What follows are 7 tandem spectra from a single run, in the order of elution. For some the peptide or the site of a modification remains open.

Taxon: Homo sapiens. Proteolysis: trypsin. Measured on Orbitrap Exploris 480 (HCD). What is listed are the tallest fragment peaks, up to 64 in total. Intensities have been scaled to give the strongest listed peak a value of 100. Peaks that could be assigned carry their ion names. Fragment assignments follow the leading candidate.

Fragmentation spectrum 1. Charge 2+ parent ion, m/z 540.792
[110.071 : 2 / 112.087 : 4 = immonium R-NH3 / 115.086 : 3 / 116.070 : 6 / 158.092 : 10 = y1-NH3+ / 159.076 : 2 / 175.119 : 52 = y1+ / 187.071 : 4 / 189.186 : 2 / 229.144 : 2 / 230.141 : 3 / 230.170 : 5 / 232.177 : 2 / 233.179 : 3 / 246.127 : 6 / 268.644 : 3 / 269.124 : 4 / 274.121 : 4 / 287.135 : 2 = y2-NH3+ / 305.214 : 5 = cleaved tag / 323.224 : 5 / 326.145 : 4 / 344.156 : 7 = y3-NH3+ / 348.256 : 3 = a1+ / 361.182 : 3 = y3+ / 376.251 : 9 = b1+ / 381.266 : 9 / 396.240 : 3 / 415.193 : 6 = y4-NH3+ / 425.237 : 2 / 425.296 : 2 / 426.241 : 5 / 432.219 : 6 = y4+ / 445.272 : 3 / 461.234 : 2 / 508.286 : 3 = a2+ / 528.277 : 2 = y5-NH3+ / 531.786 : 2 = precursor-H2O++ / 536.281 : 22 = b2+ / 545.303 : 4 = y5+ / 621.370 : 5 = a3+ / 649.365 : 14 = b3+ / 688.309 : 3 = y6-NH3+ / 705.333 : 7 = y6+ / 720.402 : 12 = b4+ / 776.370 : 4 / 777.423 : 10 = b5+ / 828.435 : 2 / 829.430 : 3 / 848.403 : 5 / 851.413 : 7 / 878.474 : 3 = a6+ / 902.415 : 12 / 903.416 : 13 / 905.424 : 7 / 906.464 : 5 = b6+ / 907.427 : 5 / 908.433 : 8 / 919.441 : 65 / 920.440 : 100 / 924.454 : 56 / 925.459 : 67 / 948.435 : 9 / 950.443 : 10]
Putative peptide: (tmtpro)-AC(cam)IAGER
Probability: 0.99
Theoretical neutral mass: 1079.5718 Da; Explained intensity: 30%; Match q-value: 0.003

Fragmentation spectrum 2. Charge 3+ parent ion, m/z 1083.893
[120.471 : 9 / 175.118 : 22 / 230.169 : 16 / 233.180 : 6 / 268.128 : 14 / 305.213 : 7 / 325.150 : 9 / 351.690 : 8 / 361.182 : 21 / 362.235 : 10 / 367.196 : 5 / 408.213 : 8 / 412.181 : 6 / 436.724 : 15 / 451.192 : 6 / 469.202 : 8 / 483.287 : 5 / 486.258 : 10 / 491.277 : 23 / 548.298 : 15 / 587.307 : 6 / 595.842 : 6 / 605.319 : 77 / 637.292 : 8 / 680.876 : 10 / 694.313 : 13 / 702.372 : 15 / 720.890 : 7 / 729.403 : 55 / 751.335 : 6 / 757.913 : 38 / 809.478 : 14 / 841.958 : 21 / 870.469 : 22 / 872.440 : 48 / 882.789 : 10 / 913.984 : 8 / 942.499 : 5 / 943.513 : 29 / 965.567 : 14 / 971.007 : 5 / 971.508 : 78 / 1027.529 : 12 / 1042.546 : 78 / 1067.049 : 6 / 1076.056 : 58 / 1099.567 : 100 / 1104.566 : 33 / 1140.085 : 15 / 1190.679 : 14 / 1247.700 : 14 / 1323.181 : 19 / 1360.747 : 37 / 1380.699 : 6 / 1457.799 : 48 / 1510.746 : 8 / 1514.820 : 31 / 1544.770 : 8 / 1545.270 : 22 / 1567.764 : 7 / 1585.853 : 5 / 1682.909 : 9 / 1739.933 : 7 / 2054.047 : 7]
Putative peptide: not identified

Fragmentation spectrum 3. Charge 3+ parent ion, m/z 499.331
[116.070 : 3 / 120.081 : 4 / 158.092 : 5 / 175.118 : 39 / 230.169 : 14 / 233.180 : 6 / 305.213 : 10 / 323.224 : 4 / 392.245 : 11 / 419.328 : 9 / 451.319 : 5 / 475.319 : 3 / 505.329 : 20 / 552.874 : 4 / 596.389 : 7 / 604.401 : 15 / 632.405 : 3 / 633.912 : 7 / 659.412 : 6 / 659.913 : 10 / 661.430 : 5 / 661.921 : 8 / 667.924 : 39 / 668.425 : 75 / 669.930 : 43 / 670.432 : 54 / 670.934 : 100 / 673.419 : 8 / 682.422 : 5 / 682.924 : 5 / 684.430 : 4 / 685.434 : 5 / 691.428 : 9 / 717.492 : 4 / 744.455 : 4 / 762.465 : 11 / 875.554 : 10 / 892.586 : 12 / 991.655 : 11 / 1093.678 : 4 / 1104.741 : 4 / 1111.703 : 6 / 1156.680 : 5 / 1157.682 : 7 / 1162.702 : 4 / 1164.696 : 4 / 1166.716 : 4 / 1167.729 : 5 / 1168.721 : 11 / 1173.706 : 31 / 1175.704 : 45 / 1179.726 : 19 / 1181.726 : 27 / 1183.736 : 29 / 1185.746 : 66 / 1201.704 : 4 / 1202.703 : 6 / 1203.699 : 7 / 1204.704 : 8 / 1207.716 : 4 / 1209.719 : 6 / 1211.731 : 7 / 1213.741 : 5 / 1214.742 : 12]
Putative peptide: no confident match

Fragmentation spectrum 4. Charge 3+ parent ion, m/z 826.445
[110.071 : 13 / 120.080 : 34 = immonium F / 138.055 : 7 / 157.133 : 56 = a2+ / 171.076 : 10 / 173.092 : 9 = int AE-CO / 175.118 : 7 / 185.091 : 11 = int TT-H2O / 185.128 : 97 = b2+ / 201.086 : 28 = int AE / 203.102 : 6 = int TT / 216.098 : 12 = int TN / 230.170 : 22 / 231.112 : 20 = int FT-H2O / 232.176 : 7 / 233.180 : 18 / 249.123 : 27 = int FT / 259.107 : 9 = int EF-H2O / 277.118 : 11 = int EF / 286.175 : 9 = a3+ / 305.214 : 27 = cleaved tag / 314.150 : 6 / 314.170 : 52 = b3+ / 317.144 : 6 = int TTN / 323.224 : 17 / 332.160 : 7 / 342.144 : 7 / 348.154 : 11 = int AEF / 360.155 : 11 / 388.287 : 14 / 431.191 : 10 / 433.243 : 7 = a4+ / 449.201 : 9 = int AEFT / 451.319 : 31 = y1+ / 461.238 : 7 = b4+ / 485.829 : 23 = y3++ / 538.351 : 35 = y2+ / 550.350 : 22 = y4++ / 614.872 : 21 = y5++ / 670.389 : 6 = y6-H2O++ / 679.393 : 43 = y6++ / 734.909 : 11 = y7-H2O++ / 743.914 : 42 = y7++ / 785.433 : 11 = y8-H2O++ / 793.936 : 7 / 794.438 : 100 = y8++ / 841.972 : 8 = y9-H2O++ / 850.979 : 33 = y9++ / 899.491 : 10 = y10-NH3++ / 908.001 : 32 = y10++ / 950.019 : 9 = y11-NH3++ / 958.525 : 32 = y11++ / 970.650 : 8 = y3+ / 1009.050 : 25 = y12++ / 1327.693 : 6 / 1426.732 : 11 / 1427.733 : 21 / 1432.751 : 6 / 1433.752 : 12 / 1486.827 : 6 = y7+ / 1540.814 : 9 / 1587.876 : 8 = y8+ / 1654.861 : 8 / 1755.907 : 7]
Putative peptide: IAEFTTNLTEEEEK(tmtpro)SK(tmtpro)
Probability: 0.99
Theoretical neutral mass: 2476.3194 Da; Explained intensity: 80%; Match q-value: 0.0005

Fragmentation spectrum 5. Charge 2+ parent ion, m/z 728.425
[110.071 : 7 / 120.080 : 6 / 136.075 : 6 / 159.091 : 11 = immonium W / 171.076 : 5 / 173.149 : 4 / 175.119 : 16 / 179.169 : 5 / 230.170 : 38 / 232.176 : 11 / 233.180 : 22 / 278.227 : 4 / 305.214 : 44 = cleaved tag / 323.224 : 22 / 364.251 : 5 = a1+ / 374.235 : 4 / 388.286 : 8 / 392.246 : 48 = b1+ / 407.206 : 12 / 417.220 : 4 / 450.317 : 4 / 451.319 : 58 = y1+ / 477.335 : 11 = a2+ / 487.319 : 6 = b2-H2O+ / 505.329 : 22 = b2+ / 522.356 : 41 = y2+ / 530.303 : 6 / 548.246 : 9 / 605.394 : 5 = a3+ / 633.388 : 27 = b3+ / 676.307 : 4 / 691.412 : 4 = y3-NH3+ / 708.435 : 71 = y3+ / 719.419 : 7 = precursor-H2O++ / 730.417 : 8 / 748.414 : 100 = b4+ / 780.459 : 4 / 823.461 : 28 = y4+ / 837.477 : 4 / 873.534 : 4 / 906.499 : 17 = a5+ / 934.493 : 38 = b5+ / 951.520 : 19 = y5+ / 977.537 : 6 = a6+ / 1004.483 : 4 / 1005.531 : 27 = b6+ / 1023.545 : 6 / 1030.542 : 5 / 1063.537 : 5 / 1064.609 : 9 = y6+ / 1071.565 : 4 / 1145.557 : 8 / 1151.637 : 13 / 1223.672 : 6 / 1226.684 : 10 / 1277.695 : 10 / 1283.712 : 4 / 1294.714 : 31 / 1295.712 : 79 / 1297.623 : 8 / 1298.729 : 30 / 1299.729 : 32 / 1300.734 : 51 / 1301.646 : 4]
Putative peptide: (tmtpro)-SIQDWAK(tmtpro)
Probability: 0.99
Theoretical neutral mass: 1454.8379 Da; Explained intensity: 54%; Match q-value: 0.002

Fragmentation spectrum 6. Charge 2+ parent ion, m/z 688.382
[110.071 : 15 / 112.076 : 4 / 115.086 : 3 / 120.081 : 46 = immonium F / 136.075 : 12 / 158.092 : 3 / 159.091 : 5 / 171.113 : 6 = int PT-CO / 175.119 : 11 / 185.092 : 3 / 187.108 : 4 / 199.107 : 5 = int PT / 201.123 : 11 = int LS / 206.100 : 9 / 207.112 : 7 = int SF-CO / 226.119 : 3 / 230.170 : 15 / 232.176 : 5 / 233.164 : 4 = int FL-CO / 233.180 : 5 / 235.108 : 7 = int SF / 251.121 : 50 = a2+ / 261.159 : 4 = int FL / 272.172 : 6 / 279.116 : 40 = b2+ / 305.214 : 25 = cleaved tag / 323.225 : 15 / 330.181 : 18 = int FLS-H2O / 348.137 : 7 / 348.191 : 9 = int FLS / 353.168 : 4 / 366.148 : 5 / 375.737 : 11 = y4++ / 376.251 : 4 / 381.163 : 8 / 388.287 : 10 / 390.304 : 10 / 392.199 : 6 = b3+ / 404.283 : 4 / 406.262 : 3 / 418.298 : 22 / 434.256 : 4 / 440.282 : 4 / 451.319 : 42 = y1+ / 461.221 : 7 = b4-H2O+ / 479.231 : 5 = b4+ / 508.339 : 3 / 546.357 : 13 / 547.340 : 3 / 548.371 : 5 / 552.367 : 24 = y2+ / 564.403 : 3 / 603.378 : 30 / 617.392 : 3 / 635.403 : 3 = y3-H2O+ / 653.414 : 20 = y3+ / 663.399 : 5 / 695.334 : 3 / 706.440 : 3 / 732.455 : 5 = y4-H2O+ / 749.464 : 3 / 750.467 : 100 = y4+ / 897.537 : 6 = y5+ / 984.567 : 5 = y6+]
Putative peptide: MFLSFPTTK(tmtpro)
Probability: 0.99
Theoretical neutral mass: 1374.7542 Da; Explained intensity: 63%; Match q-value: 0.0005

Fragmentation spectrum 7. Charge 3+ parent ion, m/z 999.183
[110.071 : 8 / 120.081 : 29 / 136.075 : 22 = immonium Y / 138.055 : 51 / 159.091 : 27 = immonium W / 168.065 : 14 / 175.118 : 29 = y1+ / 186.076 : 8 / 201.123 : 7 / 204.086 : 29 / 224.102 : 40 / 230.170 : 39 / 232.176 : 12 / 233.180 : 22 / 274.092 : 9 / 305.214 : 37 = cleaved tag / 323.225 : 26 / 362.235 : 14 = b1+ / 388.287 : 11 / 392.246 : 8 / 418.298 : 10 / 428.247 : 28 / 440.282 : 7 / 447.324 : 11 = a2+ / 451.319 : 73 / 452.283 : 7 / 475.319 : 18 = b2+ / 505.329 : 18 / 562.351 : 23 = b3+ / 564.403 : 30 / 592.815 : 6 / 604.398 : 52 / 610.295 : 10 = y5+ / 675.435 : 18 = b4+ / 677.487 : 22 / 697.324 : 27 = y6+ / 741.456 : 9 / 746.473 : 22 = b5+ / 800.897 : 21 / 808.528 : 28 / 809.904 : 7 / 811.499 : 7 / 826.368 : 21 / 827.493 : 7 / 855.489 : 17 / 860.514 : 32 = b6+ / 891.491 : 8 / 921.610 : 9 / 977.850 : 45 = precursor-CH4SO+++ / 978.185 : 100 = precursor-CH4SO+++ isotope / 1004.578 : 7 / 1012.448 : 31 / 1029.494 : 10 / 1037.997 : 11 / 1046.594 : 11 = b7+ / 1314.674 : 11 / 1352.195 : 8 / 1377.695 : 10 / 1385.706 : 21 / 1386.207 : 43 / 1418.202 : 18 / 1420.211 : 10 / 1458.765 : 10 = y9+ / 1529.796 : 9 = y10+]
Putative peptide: (tmtpro)-GISLANWM(ox)C(cam)LAK(tmtpro)WE(me)SGYNTR
Probability: 0.25